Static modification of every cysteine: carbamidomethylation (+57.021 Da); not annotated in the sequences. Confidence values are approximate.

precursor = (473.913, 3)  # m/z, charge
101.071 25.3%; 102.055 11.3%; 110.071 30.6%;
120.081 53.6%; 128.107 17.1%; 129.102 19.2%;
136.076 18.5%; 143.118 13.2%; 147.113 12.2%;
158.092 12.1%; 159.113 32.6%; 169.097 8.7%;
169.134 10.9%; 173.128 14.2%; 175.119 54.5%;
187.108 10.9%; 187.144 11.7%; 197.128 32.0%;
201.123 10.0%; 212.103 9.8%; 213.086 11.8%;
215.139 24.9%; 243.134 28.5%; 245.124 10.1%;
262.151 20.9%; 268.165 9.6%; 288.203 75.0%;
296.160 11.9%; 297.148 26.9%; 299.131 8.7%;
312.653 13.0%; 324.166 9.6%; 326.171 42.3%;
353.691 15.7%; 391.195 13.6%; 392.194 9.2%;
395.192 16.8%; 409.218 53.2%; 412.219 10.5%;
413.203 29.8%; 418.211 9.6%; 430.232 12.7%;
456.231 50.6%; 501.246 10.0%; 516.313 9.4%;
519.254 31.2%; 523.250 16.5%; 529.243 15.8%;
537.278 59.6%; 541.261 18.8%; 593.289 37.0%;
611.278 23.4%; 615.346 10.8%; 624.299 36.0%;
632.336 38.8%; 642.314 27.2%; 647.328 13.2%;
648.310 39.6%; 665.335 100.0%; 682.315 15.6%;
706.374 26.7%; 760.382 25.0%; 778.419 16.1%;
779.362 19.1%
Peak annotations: [(175.12, "y1"), (262.15, "y2"), (409.22, "y3"), (537.28, "y4"), (665.34, "y5"), (778.42, "y6"), (197.13, "b2"), (326.17, "b3"), (413.20, "b4"), (541.26, "b5"), (642.31, "b6"), (158.09, "y1-17"), (245.12, "y2-17"), (392.19, "y3-17"), (647.33, "y5-18"), (648.31, "y5-17"), (324.17, "y5-18^2+"), (395.19, "b4-18"), (523.25, "b5-18"), (624.30, "b6-18"), (169.13, "a2"), (187.14, "internal TL-28"), (215.14, "internal TL"), (430.23, "internal SQTL"), (101.07, "imm Q"), (102.06, "imm E"), (120.08, "imm F")]
Top candidate: [Delta:H(2)C(2)]-LGESQTLQQFSR
Estimated confidence: 90%
Modified residues: an acetaldehyde adduct on the N-terminus
Calculated mass: 1418.7154 Da
Explained intensity: 51%
Backbone bonds with an ion: 10 of 11
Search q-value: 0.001
Species: Mus musculus
Residues whose order the peaks leave open: L1-G2

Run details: This sample is of Mus musculus origin. Sample details: material: whole brain lysate immunoprecipitate; treatment: anti-Gαo IP, GTPγS; dose: 100 µM nucleotide; extract: gel plug in-gel tryptic digest. Digest: trypsin. Fragment spectra were generated by HCD and measured on Q Exactive Plus.